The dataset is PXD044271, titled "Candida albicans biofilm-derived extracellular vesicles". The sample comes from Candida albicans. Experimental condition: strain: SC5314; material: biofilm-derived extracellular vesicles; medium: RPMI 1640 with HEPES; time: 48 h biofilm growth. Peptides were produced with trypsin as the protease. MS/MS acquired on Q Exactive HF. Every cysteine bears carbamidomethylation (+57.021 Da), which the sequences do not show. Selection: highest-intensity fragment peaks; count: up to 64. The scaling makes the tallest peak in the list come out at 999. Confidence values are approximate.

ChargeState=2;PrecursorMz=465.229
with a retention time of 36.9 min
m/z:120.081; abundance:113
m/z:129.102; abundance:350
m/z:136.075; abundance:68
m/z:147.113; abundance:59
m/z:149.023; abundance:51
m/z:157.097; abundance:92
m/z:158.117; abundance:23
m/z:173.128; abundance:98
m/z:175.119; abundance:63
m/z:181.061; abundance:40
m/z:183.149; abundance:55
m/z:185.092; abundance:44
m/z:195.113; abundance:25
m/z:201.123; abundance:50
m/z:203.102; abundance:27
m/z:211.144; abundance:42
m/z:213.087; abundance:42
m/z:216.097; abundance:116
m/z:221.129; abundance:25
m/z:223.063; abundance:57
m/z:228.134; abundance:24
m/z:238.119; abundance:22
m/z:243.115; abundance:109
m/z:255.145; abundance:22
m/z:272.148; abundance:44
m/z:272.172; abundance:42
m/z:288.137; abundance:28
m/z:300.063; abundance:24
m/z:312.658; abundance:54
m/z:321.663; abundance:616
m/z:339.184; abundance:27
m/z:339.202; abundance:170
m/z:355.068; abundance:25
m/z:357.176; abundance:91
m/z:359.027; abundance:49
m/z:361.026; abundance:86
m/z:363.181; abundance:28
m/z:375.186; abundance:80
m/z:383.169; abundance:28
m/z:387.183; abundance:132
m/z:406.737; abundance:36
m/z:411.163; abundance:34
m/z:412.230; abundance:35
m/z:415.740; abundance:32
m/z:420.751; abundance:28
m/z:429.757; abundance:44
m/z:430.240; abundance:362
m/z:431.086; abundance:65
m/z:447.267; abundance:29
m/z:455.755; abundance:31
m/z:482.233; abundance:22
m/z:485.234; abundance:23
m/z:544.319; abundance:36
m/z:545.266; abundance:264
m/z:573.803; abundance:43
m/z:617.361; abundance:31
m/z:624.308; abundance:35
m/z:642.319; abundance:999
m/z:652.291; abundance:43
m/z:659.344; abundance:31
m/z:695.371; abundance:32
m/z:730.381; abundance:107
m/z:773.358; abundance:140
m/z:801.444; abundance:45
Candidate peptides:
1. GVMPDGTPR (0.99)
PTMs: none
Formula: C38H64N12O13S
Monoisotopic mass: 928.4437 Da
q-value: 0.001
Protein's organism: Candida albicans
Observed mass: 928.443 Da
Explained peaks:
m/z 129.102: a2
m/z 157.097: b2
m/z 175.119: y1
m/z 185.092: internal-PD-CO
m/z 213.087: internal-PD
m/z 255.145: y2-NH3
m/z 272.172: y2
m/z 288.137: b3
m/z 312.658: y6-H2O++
m/z 321.663: y6++
m/z 387.183: y7++
m/z 412.230: y4-H2O
m/z 430.240: y4
m/z 545.266: y5
m/z 624.308: y6-H2O
m/z 642.319: y6
m/z 773.358: y7